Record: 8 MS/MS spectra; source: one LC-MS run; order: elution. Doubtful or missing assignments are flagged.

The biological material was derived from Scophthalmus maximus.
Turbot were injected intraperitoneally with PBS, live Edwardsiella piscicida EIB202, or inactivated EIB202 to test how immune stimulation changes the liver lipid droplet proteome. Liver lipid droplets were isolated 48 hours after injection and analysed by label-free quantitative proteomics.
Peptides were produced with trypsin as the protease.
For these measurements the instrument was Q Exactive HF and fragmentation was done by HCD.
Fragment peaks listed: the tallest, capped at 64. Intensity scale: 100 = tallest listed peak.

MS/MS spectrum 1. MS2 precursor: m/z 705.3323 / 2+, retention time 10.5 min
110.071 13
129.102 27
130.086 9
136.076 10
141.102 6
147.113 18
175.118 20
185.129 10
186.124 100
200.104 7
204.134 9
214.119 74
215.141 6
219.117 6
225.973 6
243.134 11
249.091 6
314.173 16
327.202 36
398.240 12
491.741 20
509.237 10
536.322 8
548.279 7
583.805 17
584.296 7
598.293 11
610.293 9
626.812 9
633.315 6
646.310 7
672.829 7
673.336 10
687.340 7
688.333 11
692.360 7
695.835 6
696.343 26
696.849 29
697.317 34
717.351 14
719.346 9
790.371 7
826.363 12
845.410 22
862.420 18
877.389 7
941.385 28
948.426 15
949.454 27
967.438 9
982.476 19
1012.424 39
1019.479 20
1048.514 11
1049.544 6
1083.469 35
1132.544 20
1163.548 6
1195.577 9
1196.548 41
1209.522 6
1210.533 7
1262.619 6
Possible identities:
* (cam)-GVLAADESTGTM(ox)GK (likely)
Peak assignments:
- y1, 147.113
- y2, 204.134
- y5, 509.237
- y6, 610.293
- y7, 697.317
- y8, 826.363
- y9, 941.385
- y10, 1012.424
- y11, 1083.469
- y12, 1196.548
- b2, 214.119
- b3, 327.202
- b4, 398.240
- b6, 584.296
- y1-H2O, 129.102
- y1-NH3, 130.086
- y9-CH4SO, 877.389
- y10-CH4SO, 948.426
- y12-CH4SO, 1132.544
- a2, 186.124
- precursor-CH4SO++, 673.336
- int. LA, 185.129
- int. TM(ox), 249.091

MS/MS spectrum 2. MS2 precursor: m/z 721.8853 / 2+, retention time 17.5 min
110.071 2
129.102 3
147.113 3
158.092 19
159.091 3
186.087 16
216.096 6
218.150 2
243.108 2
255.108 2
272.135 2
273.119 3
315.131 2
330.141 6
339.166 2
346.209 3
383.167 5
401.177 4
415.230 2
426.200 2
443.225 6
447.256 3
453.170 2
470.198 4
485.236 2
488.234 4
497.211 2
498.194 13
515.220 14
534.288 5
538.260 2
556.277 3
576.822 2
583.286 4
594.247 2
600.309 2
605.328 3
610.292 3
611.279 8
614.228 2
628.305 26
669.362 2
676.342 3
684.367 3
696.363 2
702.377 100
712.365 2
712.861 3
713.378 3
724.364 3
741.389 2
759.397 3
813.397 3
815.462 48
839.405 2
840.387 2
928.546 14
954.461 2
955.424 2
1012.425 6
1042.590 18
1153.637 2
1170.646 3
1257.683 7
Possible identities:
* (cam)-GASQNIIPASTGAAK (possible)
Peak assignments:
- y1, 147.113
- y2, 218.150
- y4, 346.209
- y5, 447.256
- y6, 534.288
- y7, 605.328
- y8, 702.377
- y9, 815.462
- y10, 928.546
- y11, 1042.590
- y12, 1170.646
- y13, 1257.683
- b2, 186.087
- b3, 273.119
- b4, 401.177
- b5, 515.220
- b6, 628.305
- b7, 741.389
- y1-H2O, 129.102
- y8-H2O, 684.367
- y12-H2O++, 576.822
- b3-H2O, 255.108
- b4-H2O, 383.167
- b5-H2O, 497.211
- b5-NH3, 498.194
- b6-H2O, 610.292
- b6-NH3, 611.279
- b7-NH3, 724.364
- a2, 158.092
- a6, 600.309
- int. SQ, 216.096
- int. QN, 243.108
- int. SQN, 330.141
- int. SQNI, 443.225
- int. PASTGA, 485.236

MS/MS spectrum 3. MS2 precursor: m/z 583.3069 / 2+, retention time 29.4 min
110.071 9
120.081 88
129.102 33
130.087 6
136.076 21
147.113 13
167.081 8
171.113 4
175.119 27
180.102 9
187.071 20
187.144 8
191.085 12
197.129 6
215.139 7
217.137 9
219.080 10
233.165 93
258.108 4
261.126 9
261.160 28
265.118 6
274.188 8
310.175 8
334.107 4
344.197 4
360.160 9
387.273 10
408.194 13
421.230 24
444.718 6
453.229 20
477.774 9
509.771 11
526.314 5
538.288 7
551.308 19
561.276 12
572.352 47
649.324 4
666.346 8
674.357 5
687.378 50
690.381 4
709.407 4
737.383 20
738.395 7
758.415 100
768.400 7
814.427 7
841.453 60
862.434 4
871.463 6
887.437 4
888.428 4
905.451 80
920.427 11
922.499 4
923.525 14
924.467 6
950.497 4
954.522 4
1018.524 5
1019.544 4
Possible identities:
* FLM(ox)AN(deam)GQLVR (confident)
Modified residues: oxidation on M3 and deamidation on N5
Share of listed intensity explained: 70%
Peak assignments:
- y1, 175.119
- y2, 274.188
- y3, 387.273
- y5, 572.352
- y6, 687.378
- y7, 758.415
- y8, 905.451
- y8++, 453.229
- y9++, 509.771
- b2, 261.160
- b3, 408.194
- y8-CH4SO, 841.453
- y8-NH3, 888.428
- y8-CH4SO++, 421.230
- y8-NH3++, 444.718
- y9-CH4SO++, 477.774
- b3-CH4SO, 344.197
- a2, 233.165
- precursor-CH4SO++, 551.308
- int. AN(deam), 187.071
- int. M(ox)A-CO, 191.085
- int. M(ox)A, 219.080
- int. LM(ox), 261.126
- int. M(ox)AN(deam), 334.107
- immonium F, 120.081

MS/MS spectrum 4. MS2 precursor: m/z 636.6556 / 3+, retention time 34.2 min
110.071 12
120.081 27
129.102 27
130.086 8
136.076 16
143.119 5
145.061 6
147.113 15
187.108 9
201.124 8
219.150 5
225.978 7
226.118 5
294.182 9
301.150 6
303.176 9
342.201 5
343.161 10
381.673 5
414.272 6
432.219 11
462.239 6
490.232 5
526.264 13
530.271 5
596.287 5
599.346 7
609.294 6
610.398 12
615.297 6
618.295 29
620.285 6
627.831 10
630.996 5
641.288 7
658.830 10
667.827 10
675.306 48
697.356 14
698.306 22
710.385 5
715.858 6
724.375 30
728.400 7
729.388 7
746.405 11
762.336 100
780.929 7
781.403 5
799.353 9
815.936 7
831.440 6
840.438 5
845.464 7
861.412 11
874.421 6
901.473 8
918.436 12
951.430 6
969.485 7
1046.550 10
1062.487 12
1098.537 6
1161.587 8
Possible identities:
* EKDLLFVGSGVSGGEEGAR at M+1 (confident)
Modified residues: none
Share of listed intensity explained: 46%
Peak assignments:
- y3, 303.176
- y4, 432.219
- y6, 618.295
- y7, 675.306
- y8, 762.336
- y8++, 381.673
- y9, 861.412
- y10, 918.436
- y12, 1062.487
- b5, 599.346
- b6, 746.405
- b7, 845.464
- b10, 1046.550
- b6-H2O, 728.400
- b6-NH3, 729.388
- int. GS, 145.061
- int. VS, 187.108
- int. VGSG, 301.150
- int. DLL, 342.201
- immonium F, 120.081

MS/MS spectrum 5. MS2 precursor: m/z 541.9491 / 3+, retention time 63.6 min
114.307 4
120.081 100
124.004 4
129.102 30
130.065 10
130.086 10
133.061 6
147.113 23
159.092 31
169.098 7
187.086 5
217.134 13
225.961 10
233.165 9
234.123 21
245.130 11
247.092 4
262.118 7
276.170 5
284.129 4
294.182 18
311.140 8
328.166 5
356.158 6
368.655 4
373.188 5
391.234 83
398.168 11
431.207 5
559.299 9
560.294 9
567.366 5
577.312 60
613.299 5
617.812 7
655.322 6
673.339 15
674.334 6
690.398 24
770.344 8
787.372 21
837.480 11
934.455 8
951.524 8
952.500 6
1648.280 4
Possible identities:
* NFKPAN(deam)NFLWPFK (possible)
* NFKPANN(deam)FLWPFK (possible)
Peak assignments for the leading candidate:
- y1, 147.113
- y2, 294.182
- y3, 391.234
- y4, 577.312
- y5, 690.398
- y10++, 617.812
- b2, 262.118
- b6, 673.339
- b7, 787.372
- b8, 934.455
- y1-H2O, 129.102
- y1-NH3, 130.086
- y2-H2O, 276.170
- y4-H2O, 559.299
- y4-NH3, 560.294
- b3-NH3, 373.188
- b6-H2O, 655.322
- b6-H2O++, 328.166
- b7-NH3, 770.344
- a2, 234.123
- int. PA, 169.098
- int. PF-CO, 217.134
- int. PF, 245.130
- int. PAN(deam)N, 398.168
- int. WPF, 431.207
- immonium F, 120.081
- immonium W, 159.092

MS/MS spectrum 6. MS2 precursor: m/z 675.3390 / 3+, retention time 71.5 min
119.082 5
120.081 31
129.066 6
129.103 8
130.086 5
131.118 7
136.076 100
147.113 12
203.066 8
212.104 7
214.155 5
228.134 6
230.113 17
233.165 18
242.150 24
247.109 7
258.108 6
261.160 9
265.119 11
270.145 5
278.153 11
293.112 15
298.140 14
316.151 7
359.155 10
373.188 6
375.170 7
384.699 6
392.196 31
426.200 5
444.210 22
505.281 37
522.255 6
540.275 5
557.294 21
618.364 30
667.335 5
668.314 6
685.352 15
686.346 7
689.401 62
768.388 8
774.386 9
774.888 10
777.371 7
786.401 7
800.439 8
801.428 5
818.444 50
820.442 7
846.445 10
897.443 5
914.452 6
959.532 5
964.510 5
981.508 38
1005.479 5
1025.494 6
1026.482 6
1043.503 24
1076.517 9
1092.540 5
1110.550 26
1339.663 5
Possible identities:
* N(deam)SIQLQTQEYEALLNMK (confident)
Modified residues: deamidation on N1
Share of listed intensity explained: 77%
Peak assignments:
- y1, 147.113
- y2, 278.153
- y3, 392.196
- y4, 505.281
- y5, 618.364
- y6, 689.401
- y7, 818.444
- y8, 981.508
- y9, 1110.550
- y11, 1339.663
- b2, 203.066
- b3, 316.151
- b4, 444.210
- b5, 557.294
- b6, 685.352
- b7, 786.401
- b8, 914.452
- b9, 1043.503
- y1-H2O, 129.103
- y1-NH3, 130.086
- y3-NH3, 375.170
- y7-H2O, 800.439
- y9-H2O, 1092.540
- b3-H2O, 298.140
- b4-H2O, 426.200
- b6-H2O, 667.335
- b7-H2O, 768.388
- b9-H2O, 1025.494
- b9-NH3, 1026.482
- int. QT-H2O, 212.104
- int. IQ-CO, 214.155
- int. LN, 228.134
- int. QT, 230.113
- int. IQ, 242.150
- int. QE, 258.108
- int. EY-CO, 265.119
- int. EY, 293.112
- int. TQE, 359.155
- immonium Y, 136.076

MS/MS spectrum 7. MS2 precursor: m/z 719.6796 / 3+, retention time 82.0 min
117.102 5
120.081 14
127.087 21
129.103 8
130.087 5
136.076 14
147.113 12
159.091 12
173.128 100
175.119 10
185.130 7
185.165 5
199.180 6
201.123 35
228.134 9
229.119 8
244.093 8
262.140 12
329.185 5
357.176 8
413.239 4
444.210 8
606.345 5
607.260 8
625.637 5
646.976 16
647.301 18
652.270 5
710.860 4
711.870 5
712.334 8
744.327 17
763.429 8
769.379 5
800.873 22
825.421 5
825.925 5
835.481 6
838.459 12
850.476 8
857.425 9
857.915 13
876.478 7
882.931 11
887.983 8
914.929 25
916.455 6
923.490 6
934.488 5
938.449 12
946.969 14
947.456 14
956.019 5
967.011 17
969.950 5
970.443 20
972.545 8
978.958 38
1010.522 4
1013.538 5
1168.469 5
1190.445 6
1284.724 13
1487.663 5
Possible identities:
* SLQDIIAILGM(ox)DELSEEDK + a sodium ion in place of a proton (+21.982 Da) (site open) (probable)
Peak assignments:
- y1, 147.113
- y2, 262.140
- y5, 607.260
- y10, 1190.445
- y11++, 652.270
- y13, 1487.663
- y13++, 744.327
- y14++, 800.873
- y16++, 914.929
- y17++, 978.958
- b2, 201.123
- b3, 329.185
- b4, 444.210
- y1-H2O, 129.103
- y1-NH3, 130.087
- y13-CH4SO++, 712.334
- y16-CH4SO++, 882.931
- y17-H2O++, 969.950
- y17-NH3++, 970.443
- a2, 173.128
- int. IA, 185.130
- int. DI, 229.119
- int. QD, 244.093
- int. LQD, 357.176
- int. DIIA, 413.239

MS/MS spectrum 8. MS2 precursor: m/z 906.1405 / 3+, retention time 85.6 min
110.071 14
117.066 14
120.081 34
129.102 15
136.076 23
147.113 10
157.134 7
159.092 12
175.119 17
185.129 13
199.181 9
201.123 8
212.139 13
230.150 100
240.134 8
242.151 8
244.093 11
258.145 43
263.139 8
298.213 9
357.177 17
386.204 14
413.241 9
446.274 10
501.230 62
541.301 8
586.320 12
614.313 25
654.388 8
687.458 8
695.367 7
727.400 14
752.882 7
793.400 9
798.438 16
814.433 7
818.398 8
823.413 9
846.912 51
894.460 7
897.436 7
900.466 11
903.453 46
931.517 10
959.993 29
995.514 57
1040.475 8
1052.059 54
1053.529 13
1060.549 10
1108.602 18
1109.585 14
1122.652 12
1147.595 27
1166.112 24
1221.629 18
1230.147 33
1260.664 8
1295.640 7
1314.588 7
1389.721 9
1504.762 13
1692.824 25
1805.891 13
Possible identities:
* (cam)-SLQDIIAILGMDELSEEDKLTVAR (likely)
Peak assignments:
- y1, 175.119
- y4, 446.274
- y6, 687.458
- y8, 931.517
- y9, 1060.549
- y10, 1147.595
- y11, 1260.664
- y12, 1389.721
- y12++, 695.367
- y13, 1504.762
- y13++, 752.882
- y14++, 818.398
- y15, 1692.824
- y15++, 846.912
- y16, 1805.891
- y16++, 903.453
- y17++, 959.993
- y18++, 995.514
- y19++, 1052.059
- y20++, 1108.602
- y21++, 1166.112
- y22++, 1230.147
- b2, 258.145
- b3, 386.204
- b4, 501.230
- b5, 614.313
- b6, 727.400
- b7, 798.438
- y16-H2O++, 894.460
- y22-NH3++, 1221.629
- b2-H2O, 240.134
- a1, 117.066
- a2, 230.150
- a5, 586.320
- precursor-NH3+++, 900.466
- int. IA-CO, 157.134
- int. IA, 185.129
- int. LS, 201.123
- int. LQ, 242.151
- int. QD, 244.093
- int. IIA, 298.213
- int. LQD, 357.177
- int. DIIA, 413.241